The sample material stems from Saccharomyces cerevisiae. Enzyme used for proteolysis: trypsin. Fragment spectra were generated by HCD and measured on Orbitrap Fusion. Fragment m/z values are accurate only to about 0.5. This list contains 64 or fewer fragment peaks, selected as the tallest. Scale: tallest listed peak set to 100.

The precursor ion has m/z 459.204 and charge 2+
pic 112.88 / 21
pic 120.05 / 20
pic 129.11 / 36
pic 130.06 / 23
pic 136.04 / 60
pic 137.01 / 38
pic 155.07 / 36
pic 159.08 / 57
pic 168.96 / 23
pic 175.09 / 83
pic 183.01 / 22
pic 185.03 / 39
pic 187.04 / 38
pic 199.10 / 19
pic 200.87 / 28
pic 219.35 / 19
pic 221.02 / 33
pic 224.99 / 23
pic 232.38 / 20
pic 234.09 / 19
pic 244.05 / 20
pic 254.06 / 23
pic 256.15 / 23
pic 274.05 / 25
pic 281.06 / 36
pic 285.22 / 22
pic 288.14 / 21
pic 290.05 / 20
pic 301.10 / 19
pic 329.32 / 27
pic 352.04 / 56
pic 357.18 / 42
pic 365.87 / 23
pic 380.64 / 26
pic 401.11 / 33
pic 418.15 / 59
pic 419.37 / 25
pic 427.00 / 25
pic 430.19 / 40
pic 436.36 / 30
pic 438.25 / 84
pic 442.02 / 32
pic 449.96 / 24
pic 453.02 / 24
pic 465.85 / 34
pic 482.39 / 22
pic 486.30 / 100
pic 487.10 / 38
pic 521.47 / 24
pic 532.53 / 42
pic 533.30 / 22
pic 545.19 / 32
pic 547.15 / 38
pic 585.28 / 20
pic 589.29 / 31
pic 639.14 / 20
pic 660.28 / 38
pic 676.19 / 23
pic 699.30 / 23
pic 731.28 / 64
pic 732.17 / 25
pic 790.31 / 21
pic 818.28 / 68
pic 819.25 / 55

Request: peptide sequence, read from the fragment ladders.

Precursor: m/z 459.204; charge: 2+; neutral mass: 916.393 Da.

Series: y; read from: C-terminus; start: water plus a proton (19.018):
y? 185.03: +166.01 = a gap of unknown composition
y? 430.19: +245.16 = a gap that may be M + N (this step gives no order)
y? 545.19: +115.00 = D
y? 660.28: +115.09 = D
y? 731.28: +71.00 = A
y? 818.28: +87.00 = S
Spacing between the final y ion and MH+: 99.12 = V

What the steps support is VSADD<245.16><166.01>; they leave the rest open.

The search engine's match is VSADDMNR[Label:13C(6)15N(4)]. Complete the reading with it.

- MN: calculated 245.083, observed 245.16
- R[Label:13C(6)15N(4)]: calculated 166.109, observed 166.01
The whole peptide comes to 916.395 Da, against 916.393 measured.

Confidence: confident
Identified fragments: a2 = 159.08; y1 = 185.03; b2 = 187.04; y3 = 430.19; y4 = 545.19; y5 = 660.28; y6 = 731.28; y6 iso1 = 732.17; y7 = 818.28